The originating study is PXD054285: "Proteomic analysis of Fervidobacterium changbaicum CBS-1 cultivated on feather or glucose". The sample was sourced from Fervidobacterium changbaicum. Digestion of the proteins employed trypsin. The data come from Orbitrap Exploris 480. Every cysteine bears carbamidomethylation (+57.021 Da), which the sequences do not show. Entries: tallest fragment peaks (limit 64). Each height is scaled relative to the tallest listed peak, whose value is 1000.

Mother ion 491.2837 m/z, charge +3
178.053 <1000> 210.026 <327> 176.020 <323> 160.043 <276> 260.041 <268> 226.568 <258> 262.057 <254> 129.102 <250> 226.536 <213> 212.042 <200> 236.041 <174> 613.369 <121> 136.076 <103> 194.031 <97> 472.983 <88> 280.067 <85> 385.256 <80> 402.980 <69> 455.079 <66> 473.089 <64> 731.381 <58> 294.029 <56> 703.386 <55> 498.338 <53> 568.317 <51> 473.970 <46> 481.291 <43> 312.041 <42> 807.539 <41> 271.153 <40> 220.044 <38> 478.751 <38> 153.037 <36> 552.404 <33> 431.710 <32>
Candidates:
- NRPISYKDLPIR | highly likely
Formula: C66H110N20O18; Precursor mass error: -1.0 ppm; Explained intensity: 13%; Cleavages seen: 7 of 11; Observed mass: 1470.829 Da; Order not shown by the fragments: N1-R2, P3-I4, P10-R12
Assigned peaks: 385.256 y(3)+ | 498.338 y(4)+ | 613.369 y(5)+ | 271.153 b(2)+ | 481.291 b(4)+ | 568.317 b(5)+ | 731.381 b(6)+ | 478.751 b(8)-H2O++ | 703.386 a(6)+ | 136.076 immonium Y